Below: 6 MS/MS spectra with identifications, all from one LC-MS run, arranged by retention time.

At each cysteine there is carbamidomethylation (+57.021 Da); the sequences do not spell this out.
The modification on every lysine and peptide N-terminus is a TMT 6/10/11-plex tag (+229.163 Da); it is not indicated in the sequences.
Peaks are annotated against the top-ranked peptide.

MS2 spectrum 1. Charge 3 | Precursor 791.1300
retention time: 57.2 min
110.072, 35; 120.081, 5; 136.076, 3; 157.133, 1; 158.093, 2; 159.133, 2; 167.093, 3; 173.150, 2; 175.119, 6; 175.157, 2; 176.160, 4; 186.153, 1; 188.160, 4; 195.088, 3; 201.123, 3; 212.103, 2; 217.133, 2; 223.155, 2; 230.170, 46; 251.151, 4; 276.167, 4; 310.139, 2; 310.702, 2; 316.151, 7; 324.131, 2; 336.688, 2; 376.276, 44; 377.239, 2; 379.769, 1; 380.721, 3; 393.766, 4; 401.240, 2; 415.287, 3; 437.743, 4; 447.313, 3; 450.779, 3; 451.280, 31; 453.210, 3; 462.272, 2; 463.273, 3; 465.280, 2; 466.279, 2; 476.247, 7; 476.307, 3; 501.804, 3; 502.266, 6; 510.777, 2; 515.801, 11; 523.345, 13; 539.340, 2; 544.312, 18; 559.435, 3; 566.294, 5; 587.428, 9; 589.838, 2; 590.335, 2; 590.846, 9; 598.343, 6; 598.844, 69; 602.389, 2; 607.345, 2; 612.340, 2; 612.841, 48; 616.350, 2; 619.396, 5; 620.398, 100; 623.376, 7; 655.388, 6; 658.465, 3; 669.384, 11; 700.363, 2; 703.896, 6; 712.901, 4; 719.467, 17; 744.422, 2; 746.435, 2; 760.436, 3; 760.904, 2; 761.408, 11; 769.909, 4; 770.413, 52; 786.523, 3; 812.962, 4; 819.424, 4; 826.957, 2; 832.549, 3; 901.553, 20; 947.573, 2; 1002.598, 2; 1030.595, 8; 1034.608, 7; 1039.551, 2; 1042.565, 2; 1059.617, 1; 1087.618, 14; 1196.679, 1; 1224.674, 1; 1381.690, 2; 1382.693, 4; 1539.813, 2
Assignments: 376.276 [y1+], 523.345 [y2+], 620.398 [y3+], 310.702 [y3++], 719.467 [y4+], 832.549 [y5+], 947.573 [y6+], 1034.608 [y7+], 587.428 [b1+], 658.465 [b2+], 786.523 [b3+], 393.766 [b3++], 901.553 [b4+], 451.280 [b4++], 1030.595 [b5+], 515.801 [b5++], 1087.618 [b6+], 544.312 [b6++], 1224.674 [b7+], 612.841 [b7++], 669.384 [b8++], 712.901 [b9++], 1539.813 [b10+], 770.413 [b10++], 826.957 [b11++], 602.389 [y3-H2O+], 703.896 [b9-H2O++], 761.408 [b10-H2O++], 559.435 [a1+], 1002.598 [a5+], 1059.617 [a6+], 1196.679 [a7+], 167.093 [int GH-CO], 195.088 [int GH], 201.123 [int LS], 223.155 [int HL-CO], 251.151 [int HL], 316.151 [int LSD], 324.131 [int EGH], 453.210 [int HLSD], 110.072 [H immonium], 120.081 [F immonium], 230.170 [whole tag]
Best candidate: KAQDEGHLSDIVPFK
Estimated confidence: 99%
PTMs: only the fixed ones
Elemental formula: C99[13C]12H178N23[15N]3O30
Calculated mass: 2370.3516 Da
Precursor error: +7.0 ppm
Neutral mass: 2370.368 Da

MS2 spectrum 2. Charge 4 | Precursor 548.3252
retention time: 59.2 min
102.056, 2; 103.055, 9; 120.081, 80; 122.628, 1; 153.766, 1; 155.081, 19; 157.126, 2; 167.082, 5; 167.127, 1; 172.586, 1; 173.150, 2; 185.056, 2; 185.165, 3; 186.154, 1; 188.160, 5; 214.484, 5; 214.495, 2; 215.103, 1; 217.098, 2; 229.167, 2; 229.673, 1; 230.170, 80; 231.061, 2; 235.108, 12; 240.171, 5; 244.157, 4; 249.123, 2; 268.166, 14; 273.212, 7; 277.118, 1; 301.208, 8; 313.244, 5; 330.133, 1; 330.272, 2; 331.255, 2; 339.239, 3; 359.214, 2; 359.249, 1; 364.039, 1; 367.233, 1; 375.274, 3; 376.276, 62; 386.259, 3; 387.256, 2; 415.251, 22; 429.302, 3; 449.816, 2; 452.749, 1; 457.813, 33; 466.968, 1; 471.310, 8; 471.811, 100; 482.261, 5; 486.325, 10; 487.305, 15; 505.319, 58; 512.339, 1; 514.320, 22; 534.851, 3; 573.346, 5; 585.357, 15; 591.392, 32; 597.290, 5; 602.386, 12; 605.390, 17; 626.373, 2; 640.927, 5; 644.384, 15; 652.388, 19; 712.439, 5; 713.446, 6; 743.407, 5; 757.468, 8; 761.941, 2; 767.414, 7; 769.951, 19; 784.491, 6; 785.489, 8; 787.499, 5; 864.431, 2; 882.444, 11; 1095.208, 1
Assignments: 376.276 [y1+], 505.319 [y2+], 652.388 [y3+], 767.414 [y4+], 882.444 [y5+], 301.208 [b1+], 415.251 [b2+], 514.320 [b3+], 585.357 [b4+], 471.811 [b5++], 605.390 [b8++], 712.439 [b10++], 769.951 [b11++], 359.249 [y1-NH3+], 487.305 [y2-H2O+], 244.157 [y2-H2O++], 864.431 [y5-H2O+], 273.212 [a1+], 387.256 [a2+], 486.325 [a3+], 155.081 [int PG], 215.103 [int VD], 231.061 [int DD], 249.123 [int FE-CO], 268.166 [int PGL], 277.118 [int FE], 330.133 [int VDD], 367.233 [int PGLV], 429.302 [int AK], 482.261 [int PGLVD], 512.339 [int KPG], 597.290 [int PGLVDD], 102.056 [E immonium], 120.081 [F immonium], 230.170 [whole tag]
Best candidate: ANVAKPGLVDDFEK
Estimated confidence: 99%
PTMs: only the fixed ones
Elemental formula: C91[13C]12H167N20[15N]3O28
Calculated mass: 2189.2665 Da
Precursor error: +2.4 ppm
Neutral mass: 2189.272 Da

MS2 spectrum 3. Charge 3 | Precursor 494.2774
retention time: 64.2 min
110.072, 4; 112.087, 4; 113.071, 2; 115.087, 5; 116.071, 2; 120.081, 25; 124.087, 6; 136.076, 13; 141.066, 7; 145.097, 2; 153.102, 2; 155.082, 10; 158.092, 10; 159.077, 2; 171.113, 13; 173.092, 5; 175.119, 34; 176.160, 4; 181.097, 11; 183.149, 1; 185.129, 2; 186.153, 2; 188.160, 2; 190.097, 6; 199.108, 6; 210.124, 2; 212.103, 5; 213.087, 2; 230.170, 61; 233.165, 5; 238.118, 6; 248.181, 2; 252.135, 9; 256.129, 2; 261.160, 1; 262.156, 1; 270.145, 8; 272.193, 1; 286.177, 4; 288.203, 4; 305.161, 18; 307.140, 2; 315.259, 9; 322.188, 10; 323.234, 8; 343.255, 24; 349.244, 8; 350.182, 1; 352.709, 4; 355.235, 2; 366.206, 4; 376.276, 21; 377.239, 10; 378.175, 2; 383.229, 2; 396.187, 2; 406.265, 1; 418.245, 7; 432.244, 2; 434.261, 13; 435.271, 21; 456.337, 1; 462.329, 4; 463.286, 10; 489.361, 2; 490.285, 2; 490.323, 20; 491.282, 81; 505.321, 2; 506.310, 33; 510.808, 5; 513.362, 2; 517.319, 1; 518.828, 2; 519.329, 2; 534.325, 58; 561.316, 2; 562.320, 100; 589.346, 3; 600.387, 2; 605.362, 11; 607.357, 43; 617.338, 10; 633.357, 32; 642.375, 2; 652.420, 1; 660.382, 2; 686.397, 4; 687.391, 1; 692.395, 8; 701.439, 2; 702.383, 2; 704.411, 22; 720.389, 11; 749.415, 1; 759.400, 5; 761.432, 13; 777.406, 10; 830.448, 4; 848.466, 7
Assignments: 175.119 [y1+], 322.188 [y2+], 435.271 [y3+], 506.310 [y4+], 607.357 [y5+], 704.411 [y6+], 352.709 [y6++], 761.432 [y7+], 848.466 [y8+], 377.239 [b1+], 434.261 [b2+], 491.282 [b3+], 562.320 [b4+], 633.357 [b5+], 720.389 [b6+], 777.406 [b7+], 158.092 [y1-NH3+], 305.161 [y2-NH3+], 418.245 [y3-NH3+], 589.346 [y5-H2O+], 686.397 [y6-H2O+], 830.448 [y8-H2O+], 702.383 [b6-H2O+], 759.400 [b7-H2O+], 349.244 [a1+], 406.265 [a2+], 463.286 [a3+], 534.325 [a4+], 605.362 [a5+], 692.395 [a6+], 749.415 [a7+], 141.066 [int AS-H2O], 145.097 [int TA-CO], 155.082 [int GP], 159.077 [int AS], 171.113 [int PT-CO], 173.092 [int TA], 181.097 [int PT-H2O], 185.129 [int AL], 199.108 [int PT], 233.165 [int LF-CO], 238.118 [int GPT-H2O], 252.135 [int PTA-H2O], 256.129 [int GPT], 261.160 [int LF], 270.145 [int PTA], 286.177 [int TAL], 383.229 [int PTAL], 112.087 [R-NH3 immonium], 120.081 [F immonium], 230.170 [whole tag]
Best candidate: FGGAASGPTALFR
Estimated confidence: 99%
PTMs: only the fixed ones
Elemental formula: C65[13C]4H106N17[15N]O18
Calculated mass: 1479.8037 Da
Precursor error: +4.5 ppm
Neutral mass: 1479.810 Da

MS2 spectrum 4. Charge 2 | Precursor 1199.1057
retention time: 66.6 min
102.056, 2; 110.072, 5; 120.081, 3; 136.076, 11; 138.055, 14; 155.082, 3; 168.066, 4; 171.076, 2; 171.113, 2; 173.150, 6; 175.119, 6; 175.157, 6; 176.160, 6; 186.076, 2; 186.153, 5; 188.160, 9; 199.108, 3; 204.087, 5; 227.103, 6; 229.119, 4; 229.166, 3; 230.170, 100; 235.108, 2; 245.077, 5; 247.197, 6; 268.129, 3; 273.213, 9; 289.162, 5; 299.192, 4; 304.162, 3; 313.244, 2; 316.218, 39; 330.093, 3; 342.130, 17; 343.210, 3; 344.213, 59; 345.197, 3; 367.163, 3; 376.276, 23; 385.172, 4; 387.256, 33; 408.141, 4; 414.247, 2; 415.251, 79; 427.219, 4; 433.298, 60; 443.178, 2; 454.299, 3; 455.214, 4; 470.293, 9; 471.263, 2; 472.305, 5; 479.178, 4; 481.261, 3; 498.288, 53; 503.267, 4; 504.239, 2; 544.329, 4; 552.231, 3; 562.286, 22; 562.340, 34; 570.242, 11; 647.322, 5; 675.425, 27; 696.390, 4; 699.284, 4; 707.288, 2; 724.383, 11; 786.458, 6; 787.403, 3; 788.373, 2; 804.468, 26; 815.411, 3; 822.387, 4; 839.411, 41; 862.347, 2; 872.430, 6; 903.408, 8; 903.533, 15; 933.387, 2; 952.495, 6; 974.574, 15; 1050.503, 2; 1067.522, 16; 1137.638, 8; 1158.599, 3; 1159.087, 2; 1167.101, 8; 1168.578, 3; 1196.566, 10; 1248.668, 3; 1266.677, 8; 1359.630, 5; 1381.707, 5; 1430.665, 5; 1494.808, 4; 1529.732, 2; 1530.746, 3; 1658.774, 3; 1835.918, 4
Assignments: 376.276 [y1+], 433.298 [y2+], 562.340 [y3+], 675.425 [y4+], 804.468 [y5+], 903.533 [y6+], 974.574 [y7+], 1137.638 [y8+], 1266.677 [y9+], 1381.707 [y10+], 1835.918 [y14+], 344.213 [b1+], 415.251 [b2+], 562.286 [b3+], 903.408 [b6+], 544.329 [y3-H2O+], 786.458 [y5-H2O+], 1248.668 [y9-H2O+], 498.288 [b3-CH4SO+], 724.383 [b5-CH4SO+], 839.411 [b6-CH4SO+], 952.495 [b7-CH4SO+], 1067.522 [b8-CH4SO+], 1196.566 [b9-CH4SO+], 1359.630 [b10-CH4SO+], 1430.665 [b11-CH4SO+], 1529.732 [b12-CH4SO+], 1658.774 [b13-CH4SO+], 316.218 [a1+], 387.256 [a2+], 1167.101 [parent-CH4SO++], 171.113 [int AV], 199.108 [int PE-CO], 227.103 [int PE], 229.119 [int DI], 235.108 [int YA], 245.077 [int ED], 342.130 [int PED], 408.141 [int DEY], 455.214 [int PEDI], 479.178 [int DEYA], 570.242 [int PEDID], 699.284 [int PEDIDE], 102.056 [E immonium], 136.076 [Y immonium], 230.170 [whole tag], 1530.746 [b12-CH4SO+ isotope]
Best candidate: NAM[+15.9949]PEDIDEYAVEIEGK
Estimated confidence: 99%
PTMs: oxidation on M3
Elemental formula: C98[13C]8H167N21[15N]2O37S
Calculated mass: 2396.1823 Da
Precursor error: +6.1 ppm
Neutral mass: 2396.197 Da

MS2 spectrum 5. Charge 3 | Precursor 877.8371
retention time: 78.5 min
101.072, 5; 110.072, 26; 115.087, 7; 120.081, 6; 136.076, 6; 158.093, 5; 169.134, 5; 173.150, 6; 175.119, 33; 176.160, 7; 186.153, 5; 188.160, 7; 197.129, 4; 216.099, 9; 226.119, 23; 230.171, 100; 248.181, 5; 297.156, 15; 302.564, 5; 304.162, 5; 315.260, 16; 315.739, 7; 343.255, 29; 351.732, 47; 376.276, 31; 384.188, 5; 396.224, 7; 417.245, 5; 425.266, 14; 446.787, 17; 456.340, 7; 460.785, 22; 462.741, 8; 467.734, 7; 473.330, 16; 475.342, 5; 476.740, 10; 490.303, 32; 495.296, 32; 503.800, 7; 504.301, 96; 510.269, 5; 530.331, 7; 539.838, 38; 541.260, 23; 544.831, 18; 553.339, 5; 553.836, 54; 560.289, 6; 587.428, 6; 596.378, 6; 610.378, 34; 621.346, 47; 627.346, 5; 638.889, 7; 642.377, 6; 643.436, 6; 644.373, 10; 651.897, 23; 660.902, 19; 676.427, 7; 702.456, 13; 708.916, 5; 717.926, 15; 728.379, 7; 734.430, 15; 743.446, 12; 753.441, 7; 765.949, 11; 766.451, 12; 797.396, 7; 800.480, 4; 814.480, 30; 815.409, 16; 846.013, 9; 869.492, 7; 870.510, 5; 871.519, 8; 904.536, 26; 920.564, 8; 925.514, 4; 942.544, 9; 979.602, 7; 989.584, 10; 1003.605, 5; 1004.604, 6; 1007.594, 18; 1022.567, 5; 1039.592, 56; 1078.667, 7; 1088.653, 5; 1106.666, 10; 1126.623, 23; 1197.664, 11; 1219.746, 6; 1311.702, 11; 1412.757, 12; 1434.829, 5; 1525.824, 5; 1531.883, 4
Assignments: 175.119 [y1+], 304.162 [y2+], 417.245 [y3+], 530.331 [y4+], 644.373 [y5+], 743.446 [y6+], 814.480 [y7+], 942.544 [y8+], 1039.592 [y9+], 1126.623 [y10+], 1197.664 [y11+], 1311.702 [y12+], 1412.757 [y13+], 1525.824 [y14+], 587.428 [b1+], 702.456 [b2+], 351.732 [b2++], 425.266 [b3++], 920.564 [b4+], 460.785 [b4++], 1007.594 [b5+], 504.301 [b5++], 1106.666 [b6+], 553.836 [b6++], 1219.746 [b7+], 610.378 [b7++], 660.902 [b8++], 1434.829 [b9+], 717.926 [b9++], 753.441 [b10++], 158.093 [y1-NH3+], 627.346 [y5-NH3+], 925.514 [y8-NH3+], 1022.567 [y9-NH3+], 989.584 [b5-H2O+], 495.296 [b5-H2O++], 1088.653 [b6-H2O+], 544.831 [b6-H2O++], 651.897 [b8-H2O++], 708.916 [b9-H2O++], 979.602 [a5+], 1078.667 [a6+], 216.099 [int TN], 226.119 [int PQ], 297.156 [int PQA], 384.188 [int ASPQ], 396.224 [int PQAV], 510.269 [int PQAVN], 101.072 [Q immonium], 120.081 [F immonium], 230.171 [whole tag]
Best candidate: KDFASVLTNASPQAVNLLER
Estimated confidence: 99%
PTMs: only the fixed ones
Elemental formula: C111[13C]8H197N29[15N]2O35
Calculated mass: 2630.4797 Da
Precursor error: +3.7 ppm
Neutral mass: 2630.489 Da
Probably mixed in: DQSPASHEIATNLGDFAISLYR (3+), giving 560.289 [b3+], 728.379 [b5+], 815.409 [b6+], 869.492 [y7+]

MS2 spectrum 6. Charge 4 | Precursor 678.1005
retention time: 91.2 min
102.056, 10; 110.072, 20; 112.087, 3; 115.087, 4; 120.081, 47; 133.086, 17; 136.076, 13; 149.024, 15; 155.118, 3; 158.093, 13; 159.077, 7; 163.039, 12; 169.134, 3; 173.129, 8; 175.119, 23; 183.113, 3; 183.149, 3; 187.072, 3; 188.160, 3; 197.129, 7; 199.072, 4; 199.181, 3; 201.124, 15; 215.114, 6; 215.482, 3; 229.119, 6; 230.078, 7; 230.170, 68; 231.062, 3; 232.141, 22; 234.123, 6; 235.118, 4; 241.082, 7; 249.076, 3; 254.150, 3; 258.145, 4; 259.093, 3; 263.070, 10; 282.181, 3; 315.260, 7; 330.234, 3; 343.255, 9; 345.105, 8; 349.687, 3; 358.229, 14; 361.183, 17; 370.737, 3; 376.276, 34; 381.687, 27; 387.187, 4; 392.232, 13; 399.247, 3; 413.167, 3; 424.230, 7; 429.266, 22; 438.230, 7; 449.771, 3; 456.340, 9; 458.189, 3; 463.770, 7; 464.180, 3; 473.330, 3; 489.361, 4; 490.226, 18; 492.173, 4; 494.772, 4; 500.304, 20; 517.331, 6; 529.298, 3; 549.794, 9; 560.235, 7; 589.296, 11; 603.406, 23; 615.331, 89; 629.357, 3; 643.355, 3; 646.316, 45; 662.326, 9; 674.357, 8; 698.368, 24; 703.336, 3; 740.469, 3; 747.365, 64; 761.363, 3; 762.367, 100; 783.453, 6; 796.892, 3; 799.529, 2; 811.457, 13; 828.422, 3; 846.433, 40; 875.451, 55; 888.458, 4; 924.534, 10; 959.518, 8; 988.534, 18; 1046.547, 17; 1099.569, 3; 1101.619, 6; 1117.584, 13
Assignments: 175.119 [y1+], 232.141 [y2+], 361.183 [y3+], 490.226 [y4+], 589.296 [y5+], 646.316 [y6+], 747.365 [y7+], 846.433 [y8+], 959.518 [y9+], 1046.547 [y10+], 1117.584 [y11+], 358.229 [b1+], 429.266 [b2+], 500.304 [b3+], 615.331 [b4+], 762.367 [b5+], 875.451 [b6+], 988.534 [b7+], 1101.619 [b8+], 158.093 [y1-NH3+], 215.114 [y2-NH3+], 828.422 [y8-H2O+], 1099.569 [y11-H2O+], 698.368 [b5-CH4SO+], 811.457 [b6-CH4SO+], 924.534 [b7-CH4SO+], 330.234 [a1+], 159.077 [int AS], 173.129 [int SI-CO], 183.113 [int SI-H2O], 187.072 [int AD], 201.124 [int SI], 229.119 [int LD], 230.078 [int DN], 231.062 [int DD], 241.082 [int EE-H2O], 258.145 [int VTG], 259.093 [int EE], 263.070 [int DM[+15.9949]], 345.105 [int DDN], 387.187 [int TGVE], 458.189 [int LDDN], 492.173 [int DDNF], 102.056 [E immonium], 112.087 [R-NH3 immonium], 120.081 [F immonium], 230.170 [whole tag]
Best candidate: QAADM[+15.9949]ILLDDNFASIVTGVEEGR
Estimated confidence: 99%
PTMs: oxidation on M5
Elemental formula: C113[13C]4H190N29[15N]O41S
Calculated mass: 2708.3530 Da
Precursor error: +7.3 ppm
Neutral mass: 2708.373 Da

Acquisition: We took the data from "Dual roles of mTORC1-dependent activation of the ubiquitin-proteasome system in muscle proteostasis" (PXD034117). Sample source (organism): Mus musculus. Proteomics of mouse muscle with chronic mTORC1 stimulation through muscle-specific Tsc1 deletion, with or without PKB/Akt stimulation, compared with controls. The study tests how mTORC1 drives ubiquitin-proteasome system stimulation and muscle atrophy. Experimental condition: material: skeletal muscle. Protease used: trypsin. MS/MS acquired on Q Exactive HF.